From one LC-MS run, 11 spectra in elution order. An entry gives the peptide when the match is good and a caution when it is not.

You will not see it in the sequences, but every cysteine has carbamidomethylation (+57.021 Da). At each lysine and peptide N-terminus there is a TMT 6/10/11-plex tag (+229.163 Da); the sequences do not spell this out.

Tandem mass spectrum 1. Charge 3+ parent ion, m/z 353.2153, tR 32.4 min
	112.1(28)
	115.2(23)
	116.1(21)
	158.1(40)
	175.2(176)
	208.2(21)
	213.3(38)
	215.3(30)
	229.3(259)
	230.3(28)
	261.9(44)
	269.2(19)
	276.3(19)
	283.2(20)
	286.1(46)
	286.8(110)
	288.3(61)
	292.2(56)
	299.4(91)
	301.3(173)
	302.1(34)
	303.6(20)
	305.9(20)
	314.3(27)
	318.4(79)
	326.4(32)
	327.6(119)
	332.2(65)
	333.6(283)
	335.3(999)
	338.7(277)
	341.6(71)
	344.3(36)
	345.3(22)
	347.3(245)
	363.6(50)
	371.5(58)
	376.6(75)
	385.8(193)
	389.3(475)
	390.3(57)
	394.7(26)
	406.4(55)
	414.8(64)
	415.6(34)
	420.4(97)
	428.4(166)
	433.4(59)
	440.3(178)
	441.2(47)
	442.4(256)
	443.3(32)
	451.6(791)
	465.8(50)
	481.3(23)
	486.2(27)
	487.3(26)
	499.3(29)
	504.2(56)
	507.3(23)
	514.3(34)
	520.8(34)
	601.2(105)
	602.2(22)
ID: ARPDTIR
Match probability: 90%
Fragment matches:
158.1	y1-NH3
175.2	y1
229.3	b2^2+
288.3	y2
301.3	b1
335.3	b4^2+
347.3	precursor-H2O^3+
385.8	b5^2+
389.3	y3
390.3	y3 isotope
440.3	b2-NH3
441.2	b2-NH3 isotope
442.4	b6^2+
504.2	y4
601.2	y5
602.2	y5 isotope

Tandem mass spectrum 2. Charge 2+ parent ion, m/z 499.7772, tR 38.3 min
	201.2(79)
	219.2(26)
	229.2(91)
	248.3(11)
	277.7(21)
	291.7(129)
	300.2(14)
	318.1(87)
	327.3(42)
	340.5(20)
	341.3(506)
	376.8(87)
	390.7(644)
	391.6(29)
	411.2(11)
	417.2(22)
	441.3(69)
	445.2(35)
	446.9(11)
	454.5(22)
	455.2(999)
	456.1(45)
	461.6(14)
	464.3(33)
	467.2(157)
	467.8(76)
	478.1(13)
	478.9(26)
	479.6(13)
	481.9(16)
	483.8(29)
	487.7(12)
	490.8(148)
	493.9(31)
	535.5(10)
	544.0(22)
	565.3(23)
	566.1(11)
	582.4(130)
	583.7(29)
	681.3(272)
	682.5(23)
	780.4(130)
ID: SQHVVEA
Match probability: 90%
Fragment matches:
219.2	y2
277.7	y5^2+
318.1	y3
341.3	b4^2+
390.7	b5^2+
445.2	b2
455.2	b6^2+
490.8	precursor-H2O^2+
565.3	b3-NH3
582.4	b3
681.3	b4
780.4	b5

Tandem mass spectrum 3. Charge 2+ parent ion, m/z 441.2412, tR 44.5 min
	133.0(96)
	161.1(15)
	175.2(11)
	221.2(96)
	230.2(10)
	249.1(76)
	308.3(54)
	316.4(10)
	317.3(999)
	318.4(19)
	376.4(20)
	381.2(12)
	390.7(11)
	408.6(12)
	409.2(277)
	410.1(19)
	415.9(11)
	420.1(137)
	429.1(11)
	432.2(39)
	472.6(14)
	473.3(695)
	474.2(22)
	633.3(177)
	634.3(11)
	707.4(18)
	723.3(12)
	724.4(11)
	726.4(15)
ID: no peptide assigned

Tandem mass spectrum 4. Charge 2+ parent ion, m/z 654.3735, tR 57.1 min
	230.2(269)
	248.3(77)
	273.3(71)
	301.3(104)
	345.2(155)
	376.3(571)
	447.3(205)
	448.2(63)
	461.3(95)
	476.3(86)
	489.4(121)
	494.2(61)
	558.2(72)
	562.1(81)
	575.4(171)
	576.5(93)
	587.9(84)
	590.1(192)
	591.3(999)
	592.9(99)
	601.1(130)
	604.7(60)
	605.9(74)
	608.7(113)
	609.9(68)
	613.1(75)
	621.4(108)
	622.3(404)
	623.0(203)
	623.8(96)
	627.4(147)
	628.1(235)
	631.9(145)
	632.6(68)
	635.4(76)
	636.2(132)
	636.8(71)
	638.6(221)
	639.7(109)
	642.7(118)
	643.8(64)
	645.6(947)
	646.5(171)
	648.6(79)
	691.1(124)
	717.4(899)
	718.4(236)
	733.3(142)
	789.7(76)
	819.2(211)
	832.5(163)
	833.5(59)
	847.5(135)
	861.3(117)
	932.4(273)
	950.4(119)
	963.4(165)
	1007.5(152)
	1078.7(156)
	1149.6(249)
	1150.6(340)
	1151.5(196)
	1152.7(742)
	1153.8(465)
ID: ACETQLK
Match probability: 85%
Alternative assignments: another sequence or form, probability 15%
Fragment matches:
273.3	a1
301.3	b1
376.3	y1
461.3	b2
489.4	y2
562.1	a3
590.1	b3
645.6	precursor-H2O^2+
691.1	b4
819.2	b5
847.5	y5
932.4	b6
1007.5	y6

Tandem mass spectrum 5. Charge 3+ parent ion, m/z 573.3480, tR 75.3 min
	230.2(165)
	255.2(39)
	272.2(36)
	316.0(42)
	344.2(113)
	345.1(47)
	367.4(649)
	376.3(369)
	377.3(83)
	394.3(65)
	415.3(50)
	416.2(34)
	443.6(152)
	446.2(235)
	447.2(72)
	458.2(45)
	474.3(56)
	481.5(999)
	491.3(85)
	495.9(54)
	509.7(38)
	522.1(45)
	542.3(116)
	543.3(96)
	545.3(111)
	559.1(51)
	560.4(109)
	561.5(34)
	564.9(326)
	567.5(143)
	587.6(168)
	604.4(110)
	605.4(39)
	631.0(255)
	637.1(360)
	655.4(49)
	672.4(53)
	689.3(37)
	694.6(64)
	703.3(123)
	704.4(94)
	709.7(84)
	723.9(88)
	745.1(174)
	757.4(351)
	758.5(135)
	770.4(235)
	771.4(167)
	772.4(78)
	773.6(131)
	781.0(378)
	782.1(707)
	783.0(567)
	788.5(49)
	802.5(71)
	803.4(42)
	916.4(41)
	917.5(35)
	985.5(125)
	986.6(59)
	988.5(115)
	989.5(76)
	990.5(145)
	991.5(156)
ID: TDVPDIDKK
Match probability: 70%
Alternative assignments: another sequence or form, probability 30%
Fragment matches:
367.4	y2^2+
376.3	y1
377.3	y1 isotope
446.2	b2
447.2	b2 isotope
481.5	y4^2+
545.3	b3
567.5	precursor-H2O^3+
587.6	y6^2+
637.1	y7^2+
694.6	y8^2+
757.4	b5
758.5	b5 isotope
985.5	b7
986.6	b7 isotope

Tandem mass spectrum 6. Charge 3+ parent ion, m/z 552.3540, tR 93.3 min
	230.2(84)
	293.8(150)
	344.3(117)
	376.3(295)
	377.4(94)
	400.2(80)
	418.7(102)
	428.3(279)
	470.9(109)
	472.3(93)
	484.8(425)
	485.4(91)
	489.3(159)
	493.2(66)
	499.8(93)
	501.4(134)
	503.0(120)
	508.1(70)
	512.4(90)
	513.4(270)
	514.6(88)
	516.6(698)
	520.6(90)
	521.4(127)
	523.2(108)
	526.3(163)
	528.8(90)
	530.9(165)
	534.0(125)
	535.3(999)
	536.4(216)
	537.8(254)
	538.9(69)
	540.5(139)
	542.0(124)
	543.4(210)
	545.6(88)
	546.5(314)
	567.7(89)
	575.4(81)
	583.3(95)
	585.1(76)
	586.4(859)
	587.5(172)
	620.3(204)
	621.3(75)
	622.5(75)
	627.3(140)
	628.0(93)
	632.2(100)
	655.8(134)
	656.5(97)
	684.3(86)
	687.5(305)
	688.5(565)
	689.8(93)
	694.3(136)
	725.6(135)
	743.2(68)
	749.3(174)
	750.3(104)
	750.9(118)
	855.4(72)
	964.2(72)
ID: RPGMLAITPLK
Match probability: 85%
Alternative assignments: another sequence or form, probability 15%
Fragment matches:
376.3	y1
377.4	y1 isotope
428.3	b6^2+
472.3	y2-NH3
484.8	b7^2+
489.3	y2
493.2	y7^2+
512.4	a3
535.3	b8^2+
540.5	b3
546.5	precursor-H2O^3+
586.4	y3
587.5	y3 isotope
687.5	y4
855.4	b6

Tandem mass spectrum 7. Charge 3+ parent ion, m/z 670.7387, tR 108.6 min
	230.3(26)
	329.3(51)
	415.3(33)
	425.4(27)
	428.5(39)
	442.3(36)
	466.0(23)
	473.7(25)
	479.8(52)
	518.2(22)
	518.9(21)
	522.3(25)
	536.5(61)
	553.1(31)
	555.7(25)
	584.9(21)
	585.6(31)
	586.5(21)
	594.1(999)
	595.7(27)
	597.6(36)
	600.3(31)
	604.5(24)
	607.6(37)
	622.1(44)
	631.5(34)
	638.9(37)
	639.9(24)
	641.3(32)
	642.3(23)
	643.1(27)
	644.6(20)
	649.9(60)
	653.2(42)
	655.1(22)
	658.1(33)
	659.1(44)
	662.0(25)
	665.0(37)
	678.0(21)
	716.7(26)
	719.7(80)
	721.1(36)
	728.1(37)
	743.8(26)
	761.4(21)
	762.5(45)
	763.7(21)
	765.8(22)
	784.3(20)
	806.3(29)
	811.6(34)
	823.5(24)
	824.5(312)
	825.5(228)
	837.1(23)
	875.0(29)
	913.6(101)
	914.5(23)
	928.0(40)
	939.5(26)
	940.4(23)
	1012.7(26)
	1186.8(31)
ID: KIEELDPATIPGLR
Match probability: 95%
Fragment matches:
442.3	y4
594.1	b6^2+
678.0	b8^2+
824.5	y8
939.5	y9
1186.8	b6

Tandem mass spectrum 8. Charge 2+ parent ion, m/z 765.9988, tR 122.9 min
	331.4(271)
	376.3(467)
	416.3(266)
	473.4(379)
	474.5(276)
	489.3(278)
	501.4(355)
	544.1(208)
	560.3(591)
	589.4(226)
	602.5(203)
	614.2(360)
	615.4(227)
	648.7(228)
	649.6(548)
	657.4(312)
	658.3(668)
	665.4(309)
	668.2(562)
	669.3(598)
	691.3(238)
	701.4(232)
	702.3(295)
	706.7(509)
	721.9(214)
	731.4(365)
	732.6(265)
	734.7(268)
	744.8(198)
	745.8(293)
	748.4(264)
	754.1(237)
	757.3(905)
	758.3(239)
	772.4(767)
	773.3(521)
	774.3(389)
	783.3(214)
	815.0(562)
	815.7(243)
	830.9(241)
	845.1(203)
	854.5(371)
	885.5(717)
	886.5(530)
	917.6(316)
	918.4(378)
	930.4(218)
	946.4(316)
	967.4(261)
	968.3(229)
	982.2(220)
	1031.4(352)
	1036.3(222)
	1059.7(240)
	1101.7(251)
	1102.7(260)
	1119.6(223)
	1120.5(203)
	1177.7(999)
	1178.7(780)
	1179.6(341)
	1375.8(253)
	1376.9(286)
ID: TVALSVEILK
Match probability: 98%
Fragment matches:
331.4	b1
376.3	y1
473.4	a3
489.3	y2
501.4	b3
602.5	y3
614.2	b4
701.4	b5
731.4	y4
757.3	precursor-H2O^2+
917.6	y6
1101.7	y8

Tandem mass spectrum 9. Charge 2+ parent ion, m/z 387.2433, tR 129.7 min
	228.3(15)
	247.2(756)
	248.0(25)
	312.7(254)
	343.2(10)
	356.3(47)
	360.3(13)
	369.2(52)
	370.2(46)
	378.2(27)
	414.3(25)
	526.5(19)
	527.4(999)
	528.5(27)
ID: not identified

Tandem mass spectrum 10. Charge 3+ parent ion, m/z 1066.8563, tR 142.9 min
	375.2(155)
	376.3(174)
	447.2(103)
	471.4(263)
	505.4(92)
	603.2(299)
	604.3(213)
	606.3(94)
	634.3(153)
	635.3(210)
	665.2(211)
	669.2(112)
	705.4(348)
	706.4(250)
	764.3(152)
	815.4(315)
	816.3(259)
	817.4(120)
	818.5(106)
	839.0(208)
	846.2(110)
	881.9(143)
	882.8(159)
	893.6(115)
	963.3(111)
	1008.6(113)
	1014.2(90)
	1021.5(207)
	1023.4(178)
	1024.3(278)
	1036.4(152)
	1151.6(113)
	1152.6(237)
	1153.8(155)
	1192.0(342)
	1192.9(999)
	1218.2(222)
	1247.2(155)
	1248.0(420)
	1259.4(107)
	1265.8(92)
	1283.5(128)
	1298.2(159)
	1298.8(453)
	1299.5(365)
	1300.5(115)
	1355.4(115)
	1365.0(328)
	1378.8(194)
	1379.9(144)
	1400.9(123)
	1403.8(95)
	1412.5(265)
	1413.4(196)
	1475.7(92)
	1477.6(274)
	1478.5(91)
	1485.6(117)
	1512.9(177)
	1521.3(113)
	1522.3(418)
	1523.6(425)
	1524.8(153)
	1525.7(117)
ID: VSLFDATENMDAPAAAACIQEVCEK
Match probability: 90%
Fragment matches:
376.3	y1
447.2	y5^2+
505.4	y2
665.2	y3
764.3	y4
846.2	b14^2+
881.9	b15^2+
893.6	y5
963.3	b7
1021.5	y6
1218.2	b21^2+
1412.5	b24^2+
1523.6	b12
1524.8	b12 isotope

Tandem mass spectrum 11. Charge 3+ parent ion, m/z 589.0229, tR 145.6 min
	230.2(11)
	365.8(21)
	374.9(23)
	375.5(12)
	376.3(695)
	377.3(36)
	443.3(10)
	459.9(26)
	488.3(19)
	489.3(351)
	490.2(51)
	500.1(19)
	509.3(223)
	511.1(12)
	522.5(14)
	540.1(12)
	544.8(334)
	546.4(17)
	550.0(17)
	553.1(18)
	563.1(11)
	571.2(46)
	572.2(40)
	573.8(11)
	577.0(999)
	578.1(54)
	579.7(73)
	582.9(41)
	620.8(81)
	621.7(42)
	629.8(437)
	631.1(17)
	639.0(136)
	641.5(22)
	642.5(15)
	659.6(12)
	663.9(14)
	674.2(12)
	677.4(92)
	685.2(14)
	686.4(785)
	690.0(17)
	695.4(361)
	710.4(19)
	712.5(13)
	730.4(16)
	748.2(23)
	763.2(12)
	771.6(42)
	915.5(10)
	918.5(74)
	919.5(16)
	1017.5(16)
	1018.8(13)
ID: IEGLEFVASTLK
Match probability: 98%
Fragment matches:
374.9	y5^2+
376.3	y1
377.3	y1 isotope
459.9	b6^2+
489.3	y2
490.2	y2 isotope
509.3	b7^2+
544.8	b8^2+
629.8	b10-H2O^2+
639.0	b10^2+
677.4	y4
686.4	b11-H2O^2+
695.4	b11^2+
771.6	b5
918.5	b6
919.5	b6 isotope

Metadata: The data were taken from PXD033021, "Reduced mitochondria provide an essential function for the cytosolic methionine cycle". Source organism: Paratrimastix pyriformis. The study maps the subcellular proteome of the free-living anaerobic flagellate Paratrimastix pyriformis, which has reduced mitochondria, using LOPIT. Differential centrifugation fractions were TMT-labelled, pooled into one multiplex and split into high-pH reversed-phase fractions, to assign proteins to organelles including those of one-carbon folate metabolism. Sample details: material: cells; tmt channels: differential centrifugation subcellular fractions (LOPIT). The proteins were cleaved with trypsin. The measurements used Orbitrap Fusion as the mass spectrometer and CID for fragmentation. Fragments were measured at unit resolution, so match them within 0.5 m/z.